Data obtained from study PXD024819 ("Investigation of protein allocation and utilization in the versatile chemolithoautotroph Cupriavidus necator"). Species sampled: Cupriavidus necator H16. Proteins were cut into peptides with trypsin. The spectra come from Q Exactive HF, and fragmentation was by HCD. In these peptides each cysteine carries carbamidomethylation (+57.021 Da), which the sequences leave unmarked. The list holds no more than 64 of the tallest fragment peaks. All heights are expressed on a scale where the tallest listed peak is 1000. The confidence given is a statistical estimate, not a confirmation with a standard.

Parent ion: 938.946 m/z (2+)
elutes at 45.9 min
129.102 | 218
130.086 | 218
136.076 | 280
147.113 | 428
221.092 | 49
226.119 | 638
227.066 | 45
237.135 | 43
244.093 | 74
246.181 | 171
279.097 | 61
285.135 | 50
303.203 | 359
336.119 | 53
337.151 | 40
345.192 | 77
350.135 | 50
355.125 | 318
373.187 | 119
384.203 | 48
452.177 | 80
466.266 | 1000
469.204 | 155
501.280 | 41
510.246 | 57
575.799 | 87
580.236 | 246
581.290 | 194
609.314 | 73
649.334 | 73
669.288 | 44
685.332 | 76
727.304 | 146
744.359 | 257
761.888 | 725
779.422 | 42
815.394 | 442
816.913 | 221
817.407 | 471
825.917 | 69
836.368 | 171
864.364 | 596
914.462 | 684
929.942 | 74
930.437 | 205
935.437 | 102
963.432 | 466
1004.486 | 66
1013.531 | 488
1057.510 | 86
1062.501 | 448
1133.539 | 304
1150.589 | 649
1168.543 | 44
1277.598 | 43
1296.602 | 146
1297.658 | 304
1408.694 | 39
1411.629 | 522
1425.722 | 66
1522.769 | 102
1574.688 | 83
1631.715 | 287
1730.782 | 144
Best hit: [-17.0265]-QDQPQFHVVAYDYGVK
Confidence in the match: 99%
Close rivals: none in contention
PTMs: cyclisation to pyroglutamate on the N-terminus; Chemical formula: C87H121N21O26; Theoretical neutral mass: 1875.8792 Da; Share of listed intensity explained: 96%; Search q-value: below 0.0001; Measured neutral mass: 1875.877 Da
Marked peaks: y(4) = 466.266 | y(13)^2 = 761.888 | y(8) = 914.462 | y(10) = 1150.589 | int(QP) = 226.119 | b(7) = 864.364 | b(12) = 1411.629 | y(9) = 1013.531 | y(14)-NH3^2 = 817.407 | b(8) = 963.432 | b(9) = 1062.501 | y(7) = 815.394 | y(1) = 147.113 | y(3) = 303.203 | b(3) = 355.125 | b(10) = 1133.539 | y(11) = 1297.658 | b(14) = 1631.715 | immonium Y = 136.076 | y(6) = 744.359 | b(5) = 580.236 | y(14)-H2O^2 = 816.913 | y(1)-H2O = 129.102 | y(1)-NH3 = 130.086 | precursor-NH3^2 = 930.437 | y(5) = 581.290 | a(7) = 836.368 | y(2) = 246.181 | int(DQPQ) = 469.204 | b(6) = 727.304 | b(11) = 1296.602 | b(15) = 1730.782 | int(PQF) = 373.187 | y(13) = 1522.769 | a(8) = 935.437 | y(10)^2 = 575.799 | b(13) = 1574.688 | b(4) = 452.177 | precursor-H2O^2 = 929.942 | int(DQ) = 244.093 | int(PQFHV) = 609.314 | y(11)^2 = 649.334 | y(14)^2 = 825.917 | y(12) = 1425.722 | int(YD) = 279.097 | int(PQFH) = 510.246 | int(DYG) = 336.119 | int(AYD) = 350.135 | int(FH) = 285.135 | int(YG) = 221.092 | int(FHV) = 384.203 | b(2) = 227.066 | int(HV) = 237.135 | y(12)-NH3 = 1408.694